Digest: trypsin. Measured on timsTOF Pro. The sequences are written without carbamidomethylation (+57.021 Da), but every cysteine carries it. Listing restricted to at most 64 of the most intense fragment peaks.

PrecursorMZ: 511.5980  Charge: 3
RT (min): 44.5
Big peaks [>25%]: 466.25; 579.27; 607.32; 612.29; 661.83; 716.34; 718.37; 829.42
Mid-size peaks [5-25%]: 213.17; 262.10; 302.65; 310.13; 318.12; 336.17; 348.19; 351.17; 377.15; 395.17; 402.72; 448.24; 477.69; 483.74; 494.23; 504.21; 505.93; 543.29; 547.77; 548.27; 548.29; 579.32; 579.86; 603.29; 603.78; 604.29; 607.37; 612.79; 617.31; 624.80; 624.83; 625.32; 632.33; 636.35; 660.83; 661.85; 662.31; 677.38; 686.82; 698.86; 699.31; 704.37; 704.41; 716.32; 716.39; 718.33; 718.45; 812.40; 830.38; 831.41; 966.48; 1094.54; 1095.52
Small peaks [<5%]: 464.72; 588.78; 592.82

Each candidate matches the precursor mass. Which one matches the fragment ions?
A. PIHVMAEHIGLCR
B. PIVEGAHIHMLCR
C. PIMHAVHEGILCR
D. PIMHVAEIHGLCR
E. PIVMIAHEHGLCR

B, which is PIVEGAHIHMLCR. In terms of matched b and y ions, the counts are 4 for A, 13 for B, 4 for C, 4 for D and 5 for E.

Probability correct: 99%
Assignments: y2-NH3 = 318.12 | EGAH internal = 395.17 | y3 = 448.24 | y7++ = 483.74 | prec-NH3+++ = 505.93 | b10++ = 543.29 | y9++ = 547.77 | y4 = 579.27 | y10-H2O++ = 603.29 | y10-NH3++ = 603.78 | y10++ = 612.29 | y11++ = 661.83 | y5-NH3 = 699.31 | b7 = 704.37 | y5 = 716.34 | y12++ = 718.37 | y6-NH3 = 812.40 | y6 = 829.42 | y7 = 966.48 | y9 = 1094.54